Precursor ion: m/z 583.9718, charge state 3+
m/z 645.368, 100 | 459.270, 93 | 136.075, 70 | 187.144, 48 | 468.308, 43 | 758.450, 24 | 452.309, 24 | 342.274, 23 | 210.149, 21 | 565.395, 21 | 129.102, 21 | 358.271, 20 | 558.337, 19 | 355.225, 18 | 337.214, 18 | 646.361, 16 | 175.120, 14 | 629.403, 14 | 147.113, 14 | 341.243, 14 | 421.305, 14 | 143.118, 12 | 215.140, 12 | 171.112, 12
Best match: TIEQIEDYLSVGINR
Posterior probability: 0.90
Also possible: n/a
Mods: none; Mass error: -0.5 ppm; Matched intensity: 59%; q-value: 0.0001; Protein match: 1-(5-phosphoribosyl)-5-[(5-phosphoribosylamino)methylideneamino] imidazole-4-carboxamide isomerase (hisA, Q8DTR2); Protein positions: 85-99; Neutral mass: 1748.894 Da; Order taken from the database: T1-I2, E3-Y8, G12-N14
Fragment ions:
mz,ion
136.075,immonium Y
143.118,int GI-28
171.112,int GI
175.120,y1
187.144,a2
215.140,b2
459.270,y4
558.337,y5
645.368,y6
758.450,y7

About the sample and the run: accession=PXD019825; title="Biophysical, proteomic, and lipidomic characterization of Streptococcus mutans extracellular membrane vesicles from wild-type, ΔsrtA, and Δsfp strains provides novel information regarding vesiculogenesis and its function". organism=Streptococcus mutans serotype C. The peptides result from digestion with trypsin. For these measurements the instrument was Q Exactive HF.